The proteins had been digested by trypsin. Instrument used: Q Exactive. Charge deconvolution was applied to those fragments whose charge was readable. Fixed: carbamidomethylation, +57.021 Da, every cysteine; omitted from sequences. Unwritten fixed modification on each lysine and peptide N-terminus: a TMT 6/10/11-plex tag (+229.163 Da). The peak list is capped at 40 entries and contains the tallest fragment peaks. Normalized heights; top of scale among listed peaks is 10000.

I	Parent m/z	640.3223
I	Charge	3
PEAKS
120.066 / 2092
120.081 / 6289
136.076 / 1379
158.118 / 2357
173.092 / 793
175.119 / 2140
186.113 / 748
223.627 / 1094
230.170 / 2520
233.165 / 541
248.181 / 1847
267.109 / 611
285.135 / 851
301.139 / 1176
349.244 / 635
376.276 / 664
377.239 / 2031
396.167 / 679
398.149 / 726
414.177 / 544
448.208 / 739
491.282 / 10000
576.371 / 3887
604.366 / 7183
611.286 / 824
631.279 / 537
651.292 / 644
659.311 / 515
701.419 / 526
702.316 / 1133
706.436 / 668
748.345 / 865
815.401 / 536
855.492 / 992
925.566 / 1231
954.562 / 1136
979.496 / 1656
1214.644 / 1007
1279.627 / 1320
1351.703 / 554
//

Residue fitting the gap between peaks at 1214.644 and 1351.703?
The difference is 137.059, which corresponds to histidine (H), residue mass 137.059.

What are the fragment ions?
y1 +T = 120.066 | b1 +F = 377.239 | b2 +N = 491.282 | b3 +L = 604.366 | b4 +P = 701.419 | b6 +PG = 855.492 | b7 +V = 954.562 | b9 +ME = 1214.644 | b10 +H = 1351.703 | y2-H2O = 173.092 | a1 = 349.244 | a3 = 576.371 | int(EH) = 267.109 | int(HF) = 285.135 | int(EHF-H2O) = 396.167 | int(MEH) = 398.149 | int(EHF) = 414.177 | int(PPGVME) = 611.286 | int(PGVMEH) = 651.292 | immonium F = 120.081 | cleaved tag = 230.170

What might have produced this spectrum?
FNLPPGVMEHFETAT
ID confidence: secure

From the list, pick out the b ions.
b1, b2, b3, b4, b6, b7, b9 and b10.